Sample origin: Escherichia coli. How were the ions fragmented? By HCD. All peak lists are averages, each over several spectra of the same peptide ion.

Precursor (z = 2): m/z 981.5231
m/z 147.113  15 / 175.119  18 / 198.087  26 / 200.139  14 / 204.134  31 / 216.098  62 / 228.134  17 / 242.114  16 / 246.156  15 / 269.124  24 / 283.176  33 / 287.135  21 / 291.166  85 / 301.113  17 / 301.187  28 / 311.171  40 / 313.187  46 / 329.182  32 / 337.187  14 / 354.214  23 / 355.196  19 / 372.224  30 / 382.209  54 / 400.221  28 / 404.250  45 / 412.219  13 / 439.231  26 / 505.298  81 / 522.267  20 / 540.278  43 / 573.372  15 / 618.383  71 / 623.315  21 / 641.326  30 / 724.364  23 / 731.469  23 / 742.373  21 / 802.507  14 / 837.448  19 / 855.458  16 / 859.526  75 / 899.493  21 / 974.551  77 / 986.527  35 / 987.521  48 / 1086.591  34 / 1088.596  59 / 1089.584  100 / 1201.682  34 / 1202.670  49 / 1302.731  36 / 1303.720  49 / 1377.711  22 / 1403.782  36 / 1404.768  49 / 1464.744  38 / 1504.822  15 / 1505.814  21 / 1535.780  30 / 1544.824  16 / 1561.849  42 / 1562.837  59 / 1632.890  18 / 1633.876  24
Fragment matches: 1089.58 is y11; 291.17 is y3; 505.30 is y5; 974.55 is y10; 859.53 is y9; 618.38 is y6; 216.10 is b3; 1562.84 is y16; 382.21 is b5-H2O; 1202.67 is y12; 1303.72 is y13; 1404.77 is y14; 404.25 is y4; 540.28 is b7-H2O; 311.17 is b4-H2O; 329.18 is b4; 204.13 is y2; 372.22 is a5; 641.33 is b8-H2O; 400.22 is b5; 301.19 is a4; 439.23 is b6-H2O; 198.09 is b3-H2O; 1633.88 is y17; 731.47 is y7; 742.37 is b9-H2O; 1505.81 is y15; 1544.82 is y16-H2O; 855.46 is b10-H2O; 147.11 is y1; 802.51 is y8
Candidate peptides: {"GGTLAGTTTLN[+0.9840]N[+0.9840]GAILTLSGK": "99%"}
Modifications: deamidation on N11 and deamidation on N12 | Chemical formula: C83H144N22O32 | Explained intensity: 61% | Bond coverage: 18 of 20 | Species: Escherichia coli | Order not shown by the fragments: G1-T3